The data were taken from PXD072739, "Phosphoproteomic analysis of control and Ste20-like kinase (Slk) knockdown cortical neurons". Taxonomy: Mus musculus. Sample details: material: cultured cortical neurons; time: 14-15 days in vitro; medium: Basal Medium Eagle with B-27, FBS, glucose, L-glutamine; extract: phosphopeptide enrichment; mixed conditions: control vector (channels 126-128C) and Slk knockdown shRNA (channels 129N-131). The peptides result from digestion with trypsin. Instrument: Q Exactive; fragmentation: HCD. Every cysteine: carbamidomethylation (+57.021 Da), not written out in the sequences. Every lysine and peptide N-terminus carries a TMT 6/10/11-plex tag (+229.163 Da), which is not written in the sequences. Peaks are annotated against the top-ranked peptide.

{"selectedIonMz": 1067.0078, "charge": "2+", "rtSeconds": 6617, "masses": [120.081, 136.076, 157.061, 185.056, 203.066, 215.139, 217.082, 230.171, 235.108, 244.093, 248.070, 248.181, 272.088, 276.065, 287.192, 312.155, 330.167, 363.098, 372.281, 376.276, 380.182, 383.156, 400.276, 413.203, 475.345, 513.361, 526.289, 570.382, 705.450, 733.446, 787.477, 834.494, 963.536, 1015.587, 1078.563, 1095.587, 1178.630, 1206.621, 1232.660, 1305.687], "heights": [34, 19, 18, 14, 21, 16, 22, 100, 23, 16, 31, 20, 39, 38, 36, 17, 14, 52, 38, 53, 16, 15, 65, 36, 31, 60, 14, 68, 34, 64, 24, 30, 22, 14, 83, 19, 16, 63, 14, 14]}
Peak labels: 287.19 [b1 +G] | 400.28 [b2 +I] | 513.36 [b3 +L] | 570.38 [b4 +G] | 733.45 [b5 +Y] | 834.49 [b6 +T] | 963.54 [b7 +E] | 1078.56 [b8 +D] | 1206.62 [b9 +Q] | 1305.69 [b10 +V] | 203.07 [y2-NH3] | 372.28 [a2] | 705.45 [a5] | 1178.63 [a9] | 244.09 [int DQ] | 248.07 [int SC] | 276.07 [int CD] | 363.10 [int SCD] | 120.08 [F immonium] | 136.08 [Y immonium] | 230.17 [cleaved tag]
Candidate sequences:
  GILGYTEDQVVSCDFNS | secure
Molecular formula: C89[13C]4H142N21[15N]O33S
Calculated monoisotopic mass: 2131.9935 Da
Bonds covered: 10 of 16
Observed mass: 2132.001 Da
Termini: one end was not made by the enzyme
Order taken from the database: V11-S17